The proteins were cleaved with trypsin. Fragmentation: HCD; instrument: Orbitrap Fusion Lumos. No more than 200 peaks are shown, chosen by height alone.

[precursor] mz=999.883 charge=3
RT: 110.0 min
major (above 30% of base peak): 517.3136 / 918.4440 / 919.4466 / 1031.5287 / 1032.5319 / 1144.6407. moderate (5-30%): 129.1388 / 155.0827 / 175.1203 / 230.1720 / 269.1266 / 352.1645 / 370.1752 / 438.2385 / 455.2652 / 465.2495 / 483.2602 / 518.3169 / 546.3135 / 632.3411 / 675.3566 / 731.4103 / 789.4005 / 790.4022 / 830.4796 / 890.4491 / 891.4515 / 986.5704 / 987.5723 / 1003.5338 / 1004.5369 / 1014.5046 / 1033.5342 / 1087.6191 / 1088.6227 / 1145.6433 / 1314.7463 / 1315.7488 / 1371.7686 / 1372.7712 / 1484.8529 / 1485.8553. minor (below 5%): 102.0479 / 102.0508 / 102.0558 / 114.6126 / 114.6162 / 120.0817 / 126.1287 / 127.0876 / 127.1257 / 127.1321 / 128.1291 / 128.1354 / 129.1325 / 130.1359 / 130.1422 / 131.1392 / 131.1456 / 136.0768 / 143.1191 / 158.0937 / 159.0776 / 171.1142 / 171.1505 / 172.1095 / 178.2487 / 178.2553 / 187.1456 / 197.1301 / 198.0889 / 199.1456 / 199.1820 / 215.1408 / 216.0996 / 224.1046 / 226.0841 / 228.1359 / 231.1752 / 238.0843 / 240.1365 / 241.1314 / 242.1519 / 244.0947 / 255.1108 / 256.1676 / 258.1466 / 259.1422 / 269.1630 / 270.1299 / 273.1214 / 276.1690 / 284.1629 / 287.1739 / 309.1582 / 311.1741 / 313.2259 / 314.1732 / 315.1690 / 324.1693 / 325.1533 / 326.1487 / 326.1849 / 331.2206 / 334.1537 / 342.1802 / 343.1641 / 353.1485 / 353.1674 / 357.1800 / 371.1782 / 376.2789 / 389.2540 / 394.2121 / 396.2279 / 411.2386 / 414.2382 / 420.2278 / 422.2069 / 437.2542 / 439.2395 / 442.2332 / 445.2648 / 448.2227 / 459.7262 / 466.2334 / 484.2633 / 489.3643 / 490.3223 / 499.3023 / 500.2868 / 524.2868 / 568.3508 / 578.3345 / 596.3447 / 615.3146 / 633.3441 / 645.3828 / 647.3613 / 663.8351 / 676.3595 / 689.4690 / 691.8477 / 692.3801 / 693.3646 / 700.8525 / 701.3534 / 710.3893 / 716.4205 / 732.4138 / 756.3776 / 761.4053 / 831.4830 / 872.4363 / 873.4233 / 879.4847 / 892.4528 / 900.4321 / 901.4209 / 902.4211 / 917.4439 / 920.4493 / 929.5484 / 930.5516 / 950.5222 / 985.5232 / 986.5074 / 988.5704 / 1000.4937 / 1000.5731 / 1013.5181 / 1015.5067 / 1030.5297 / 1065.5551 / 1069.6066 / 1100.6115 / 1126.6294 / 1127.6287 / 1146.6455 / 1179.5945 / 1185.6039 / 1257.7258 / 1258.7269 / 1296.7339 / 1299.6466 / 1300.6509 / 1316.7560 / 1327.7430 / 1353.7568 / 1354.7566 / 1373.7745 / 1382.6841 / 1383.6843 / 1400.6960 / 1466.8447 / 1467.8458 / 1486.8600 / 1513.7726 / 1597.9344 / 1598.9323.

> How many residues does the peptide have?
27 residues.

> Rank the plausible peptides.
[+229.1629]-TNTENEIPGNTLIGGIGTGVVVDQITR
Probability correct: 0.99

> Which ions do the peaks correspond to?
| m/z | ion |
|---|---|
| 102.0558 | E immonium |
| 126.1287 | reporter ion |
| 127.0876 | internal-PG-CO |
| 127.1257 | reporter ion |
| 127.1321 | reporter ion |
| 128.1291 | reporter ion |
| 128.1354 | reporter ion |
| 129.1325 | reporter ion |
| 129.1388 | reporter ion |
| 130.1359 | reporter ion |
| 130.1422 | reporter ion |
| 131.1392 | reporter ion |
| 131.1456 | reporter ion |
| 143.1191 | internal-IG-CO |
| 155.0827 | internal-PG |
| 158.0937 | y1-NH3 |
| 159.0776 | internal-GT |
| 171.1142 | internal-IG |
| 171.1505 | internal-VV-CO |
| 175.1203 | y1 |
| 187.1456 | internal-TL-CO |
| 197.1301 | internal-TL-H2O |
| 198.0889 | internal-NT-H2O |
| 199.1456 | internal-VV |
| 215.1408 | internal-TL |
| 216.0996 | internal-NT |
| 226.0841 | internal-EN-H2O |
| 228.1359 | internal-IGG |
| 230.1720 | intact tag |
| 231.1752 | intact tag isotope |
| 240.1365 | internal-TGV-H2O |
| 242.1519 | internal-QI |
| 244.0947 | internal-EN |
| 255.1108 | internal-GNT-H2O |
| 256.1676 | internal-GVV |
| 258.1466 | internal-TGV |
| 259.1422 | y2-NH3 |
| 269.1266 | internal-PGN |
| 270.1299 | internal-PGN isotope |
| 273.1214 | internal-GNT |
| 276.1690 | y2 |
| 314.1732 | internal-VVD |
| 315.1690 | internal-GTGV |
| 331.2206 | b1 |
| 343.1641 | internal-VDQ |
| 357.1800 | internal-NEI |
| 370.1752 | internal-PGNT |
| 371.1782 | internal-PGNT isotope |
| 389.2540 | y3 |
| 442.2332 | internal-VVDQ |
| 445.2648 | b2 |
| 483.2602 | internal-PGNTL |
| 484.2633 | internal-PGNTL isotope |
| 499.3023 | y4-H2O |
| 500.2868 | y4-NH3 |
| 517.3136 | y4 |
| 518.3169 | y4 isotope |
| 546.3135 | b3 |
| 596.3447 | internal-PGNTLI |
| 615.3146 | y5-NH3 |
| 632.3411 | y5 |
| 633.3441 | y5 isotope |
| 647.3613 | a4 |
| 675.3566 | b4 |
| 676.3595 | b4 isotope |
| 731.4103 | y6 |
| 732.4138 | y6 isotope |
| 761.4053 | a5 |
| 789.4005 | b5 |
| 790.4022 | b5 isotope |
| 830.4796 | y7 |
| 831.4830 | y7 isotope |
| 890.4491 | a6 |
| 891.4515 | a6 isotope |
| 892.4528 | a6 2nd isotope |
| 900.4321 | b6-H2O |
| 901.4209 | b6-NH3 |
| 902.4211 | b6-NH3 isotope |
| 918.4440 | b6 |
| 919.4466 | b6 isotope |
| 920.4493 | b6 2nd isotope |
| 929.5484 | y8 |
| 930.5516 | y8 isotope |
| 986.5704 | y9 |
| 987.5723 | y9 isotope |
| 988.5704 | y9 2nd isotope |
| 1003.5338 | a7 |
| 1004.5369 | a7 isotope |
| 1013.5181 | b7-H2O |
| 1014.5046 | b7-NH3 |
| 1015.5067 | b7-NH3 isotope |
| 1031.5287 | b7 |
| 1032.5319 | b7 isotope |
| 1033.5342 | b7 2nd isotope |
| 1069.6066 | y10-H2O |
| 1087.6191 | y10 |
| 1088.6227 | y10 isotope |
| 1126.6294 | y11-H2O |
| 1127.6287 | y11-H2O isotope |
| 1144.6407 | y11 |
| 1145.6433 | y11 isotope |
| 1146.6455 | y11 2nd isotope |
| 1185.6039 | b9 |
| 1257.7258 | y12 |
| 1258.7269 | y12 isotope |
| 1296.7339 | y13-H2O |
| 1299.6466 | b10 |
| 1300.6509 | b10 isotope |
| 1314.7463 | y13 |
| 1315.7488 | y13 isotope |
| 1316.7560 | y13 2nd isotope |
| 1353.7568 | y14-H2O |
| 1354.7566 | y14-H2O isotope |
| 1371.7686 | y14 |
| 1372.7712 | y14 isotope |
| 1373.7745 | y14 2nd isotope |
| 1382.6841 | b11-H2O |
| 1383.6843 | b11-H2O isotope |
| 1400.6960 | b11 |
| 1466.8447 | y15-H2O |
| 1467.8458 | y15-H2O isotope |
| 1484.8529 | y15 |
| 1485.8553 | y15 isotope |
| 1486.8600 | y15 2nd isotope |
| 1513.7726 | b12 |
| 1597.9344 | y16 |
| 1598.9323 | y16 isotope |

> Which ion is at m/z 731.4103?
Identity of m/z 731.4103: y6 - the last 6 residues (VDQITR), charge 1+.

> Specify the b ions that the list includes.
b1, b2, b3, b4, b5, b6, b7, b9, b10, b11 and b12.